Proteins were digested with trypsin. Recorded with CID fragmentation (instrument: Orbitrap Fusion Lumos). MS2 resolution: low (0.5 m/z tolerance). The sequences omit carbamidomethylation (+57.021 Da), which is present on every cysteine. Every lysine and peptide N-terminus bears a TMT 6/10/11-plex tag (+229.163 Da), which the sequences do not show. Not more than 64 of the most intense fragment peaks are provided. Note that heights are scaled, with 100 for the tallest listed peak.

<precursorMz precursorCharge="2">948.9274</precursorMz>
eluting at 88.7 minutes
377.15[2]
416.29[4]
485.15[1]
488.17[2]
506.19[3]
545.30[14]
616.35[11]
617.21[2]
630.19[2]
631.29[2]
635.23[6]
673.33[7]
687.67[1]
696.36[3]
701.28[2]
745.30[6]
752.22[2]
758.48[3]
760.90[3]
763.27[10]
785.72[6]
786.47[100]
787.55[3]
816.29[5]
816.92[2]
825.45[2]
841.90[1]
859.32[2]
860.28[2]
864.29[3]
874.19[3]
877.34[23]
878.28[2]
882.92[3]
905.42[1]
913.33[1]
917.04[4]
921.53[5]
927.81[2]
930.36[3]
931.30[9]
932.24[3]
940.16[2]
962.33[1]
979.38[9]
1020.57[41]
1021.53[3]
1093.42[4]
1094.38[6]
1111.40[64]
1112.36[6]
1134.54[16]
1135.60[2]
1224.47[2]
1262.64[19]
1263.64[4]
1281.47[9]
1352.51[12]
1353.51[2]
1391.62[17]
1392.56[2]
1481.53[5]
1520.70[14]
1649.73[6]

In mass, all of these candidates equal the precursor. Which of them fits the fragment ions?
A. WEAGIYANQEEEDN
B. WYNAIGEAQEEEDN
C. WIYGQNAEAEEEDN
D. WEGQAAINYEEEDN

Option: A; peptide: WEAGIYANQEEEDN.

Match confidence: near certain
Annotation:
m/z 377.15: y3
m/z 416.29: b1
m/z 488.17: y4-H2O
m/z 506.19: y4
m/z 545.30: b2
m/z 616.35: b3
m/z 635.23: y5
m/z 673.33: b4
m/z 745.30: y6-H2O
m/z 758.48: a5
m/z 763.27: y6
m/z 786.47: b5
m/z 787.55: b5 isotope
m/z 859.32: y7-H2O
m/z 860.28: y7-NH3
m/z 877.34: y7
m/z 878.28: y7 isotope
m/z 921.53: a6
m/z 930.36: y8-H2O
m/z 931.30: y8-NH3
m/z 932.24: y8-NH3 isotope
m/z 1020.57: b7
m/z 1021.53: b7 isotope
m/z 1093.42: y9-H2O
m/z 1094.38: y9-NH3
m/z 1111.40: y9
m/z 1112.36: y9 isotope
m/z 1134.54: b8
m/z 1135.60: b8 isotope
m/z 1224.47: y10
m/z 1262.64: b9
m/z 1281.47: y11
m/z 1352.51: y12
m/z 1353.51: y12 isotope
m/z 1391.62: b10
m/z 1392.56: b10 isotope
m/z 1481.53: y13
m/z 1520.70: b11
m/z 1649.73: b12